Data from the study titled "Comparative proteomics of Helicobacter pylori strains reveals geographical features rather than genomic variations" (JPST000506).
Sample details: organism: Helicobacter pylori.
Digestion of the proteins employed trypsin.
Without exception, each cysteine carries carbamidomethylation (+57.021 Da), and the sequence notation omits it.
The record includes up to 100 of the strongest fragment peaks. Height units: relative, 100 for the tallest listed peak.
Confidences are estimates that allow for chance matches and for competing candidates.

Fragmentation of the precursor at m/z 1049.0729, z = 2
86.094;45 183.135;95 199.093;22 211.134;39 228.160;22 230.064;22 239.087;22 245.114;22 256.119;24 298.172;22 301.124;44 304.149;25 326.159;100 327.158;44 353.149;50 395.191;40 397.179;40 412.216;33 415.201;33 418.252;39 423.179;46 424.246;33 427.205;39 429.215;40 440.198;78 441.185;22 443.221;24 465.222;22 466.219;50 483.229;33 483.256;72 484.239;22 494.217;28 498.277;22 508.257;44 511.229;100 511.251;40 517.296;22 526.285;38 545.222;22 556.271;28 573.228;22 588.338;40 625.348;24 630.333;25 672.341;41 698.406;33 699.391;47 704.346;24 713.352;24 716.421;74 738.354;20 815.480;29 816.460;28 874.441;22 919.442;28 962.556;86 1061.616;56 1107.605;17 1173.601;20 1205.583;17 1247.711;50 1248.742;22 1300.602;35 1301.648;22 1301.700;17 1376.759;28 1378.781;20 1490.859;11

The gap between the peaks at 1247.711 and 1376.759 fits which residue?
Subtraction gives 129.048, which matches the residue mass of glutamate (E) (129.043).

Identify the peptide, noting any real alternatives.
* PLDNAPLESVVFVQGLGTLK (prob. 99%)

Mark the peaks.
{"L/I immonium": 86.09, "b2+": 211.13, "a3+": 298.17, "b3+": 326.16, "b3+ M+1": 327.16, "a4+": 412.22, "y4+": 418.25, "b4-NH3+": 423.18, "PLES internal": 427.21, "b4+": 440.20, "b5-NH3+": 494.22, "b5+": 511.25, "PLESV internal": 526.29, "y6+": 588.34, "PLESVV internal": 625.35, "y7-H2O+": 698.41, "y7-NH3+": 699.39, "b7-NH3+": 704.35, "y7+": 716.42, "y8+": 815.48, "b9-H2O+": 919.44, "y9+": 962.56, "y10+": 1061.62, "y12+": 1247.71, "y13+": 1376.76}

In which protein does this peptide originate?
Glycine--tRNA ligase beta subunit (glyS, P56454, Helicobacter pylori), residues 352 to 371.